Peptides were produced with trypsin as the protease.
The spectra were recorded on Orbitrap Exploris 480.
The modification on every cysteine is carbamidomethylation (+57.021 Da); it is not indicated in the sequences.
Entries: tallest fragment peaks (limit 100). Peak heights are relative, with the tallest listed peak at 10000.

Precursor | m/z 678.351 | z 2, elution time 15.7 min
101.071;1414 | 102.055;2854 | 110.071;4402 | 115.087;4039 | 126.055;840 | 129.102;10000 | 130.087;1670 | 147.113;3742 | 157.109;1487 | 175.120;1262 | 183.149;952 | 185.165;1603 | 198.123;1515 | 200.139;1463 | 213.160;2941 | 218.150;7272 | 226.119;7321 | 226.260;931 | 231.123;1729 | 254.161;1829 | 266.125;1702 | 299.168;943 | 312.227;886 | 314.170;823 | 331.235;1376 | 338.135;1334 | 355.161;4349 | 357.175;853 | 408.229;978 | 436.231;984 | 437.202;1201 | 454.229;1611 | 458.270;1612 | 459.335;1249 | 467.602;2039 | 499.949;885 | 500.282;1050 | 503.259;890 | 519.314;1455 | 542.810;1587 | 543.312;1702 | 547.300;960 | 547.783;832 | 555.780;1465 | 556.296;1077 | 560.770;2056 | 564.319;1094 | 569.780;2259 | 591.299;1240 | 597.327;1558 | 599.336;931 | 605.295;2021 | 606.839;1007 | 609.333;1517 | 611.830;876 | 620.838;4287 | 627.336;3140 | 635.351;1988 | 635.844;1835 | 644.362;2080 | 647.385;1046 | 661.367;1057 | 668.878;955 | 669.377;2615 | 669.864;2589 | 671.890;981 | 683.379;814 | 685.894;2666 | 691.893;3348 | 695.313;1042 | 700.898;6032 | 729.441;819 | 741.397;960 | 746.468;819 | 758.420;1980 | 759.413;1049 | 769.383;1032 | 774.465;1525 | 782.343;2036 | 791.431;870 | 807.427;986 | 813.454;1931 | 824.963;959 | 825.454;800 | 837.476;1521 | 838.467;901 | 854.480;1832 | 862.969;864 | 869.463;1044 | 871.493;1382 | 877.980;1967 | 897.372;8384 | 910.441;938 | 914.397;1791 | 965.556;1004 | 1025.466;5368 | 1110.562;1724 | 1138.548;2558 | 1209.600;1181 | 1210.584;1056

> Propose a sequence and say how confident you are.
* DERFFSDKIAK (confidence 0.99)

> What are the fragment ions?
y1 147.113, y2 218.150, y3 331.235, y10(2+) 620.838, b5 695.313, b6 782.343, b7 897.372, b8 1025.466, b9 1138.548, b9(2+) 569.780, b10 1209.600, b10(2+) 605.295, y1-H2O 129.102, y1-NH3 130.087, y2-H2O 200.139, y6-NH3 644.362, y7-NH3 791.431, y10-H2O(2+) 611.830, b9-H2O(2+) 560.770, a9 1110.562, immonium E 102.055